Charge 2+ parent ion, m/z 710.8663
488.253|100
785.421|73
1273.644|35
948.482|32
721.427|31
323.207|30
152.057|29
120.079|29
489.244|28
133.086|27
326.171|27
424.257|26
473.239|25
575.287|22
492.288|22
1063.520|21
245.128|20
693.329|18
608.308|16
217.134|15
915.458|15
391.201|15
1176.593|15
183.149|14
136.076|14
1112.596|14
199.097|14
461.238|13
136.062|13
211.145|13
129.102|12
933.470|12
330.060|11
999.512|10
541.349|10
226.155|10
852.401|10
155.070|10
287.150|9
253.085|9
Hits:
- FPLDYPLSPPKM(ox) | 0.99
Elemental formula: C68H101N13O18S
Monoisotopic mass: 1419.7108 Da
Precursor mass error: +5.1 ppm
Matched intensity: 73%
Bonds covered: 8 of 11
Source protein: Ubiquitin-conjugating enzyme E2 G2 (UBE2G2, P60604)
Position in protein: 60-71
Residues the ladder does not order: P6-L7, P10-M12
Explained peaks:
- Imm-F, 120.079
- Imm-Y, 136.076
- int PL-CO, 183.149
- int PL, 211.145
- a2, 217.134
- int PK, 226.155
- b2, 245.128
- int PPK, 323.207
- int PLD, 326.171
- y3, 391.201
- y4-CH4SO, 424.257
- int YPLS, 461.238
- b4, 473.239
- y4, 488.253
- y5, 575.287
- y7-CH4SO, 721.427
- y7, 785.421
- b8-H2O, 915.458
- b8, 933.470
- y8, 948.482
- y9-CH4SO, 999.512
- y9, 1063.520
- y10-CH4SO, 1112.596
- y10, 1176.593
- y11, 1273.644

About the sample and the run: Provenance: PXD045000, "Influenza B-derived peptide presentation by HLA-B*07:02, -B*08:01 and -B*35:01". The sample analysed here came from Homo sapiens. Sample conditions: strain: C1R.B*35:01; material: B-lymphoblastoid cells; genotype: transfected with HLA-B*35:01; treatment: uninfected; extract: HLA class I peptides immunopurified with W6/32 antibody; fraction: pool 2. Data were acquired on peptides that had not been treated with a protease. The data come from Q Exactive.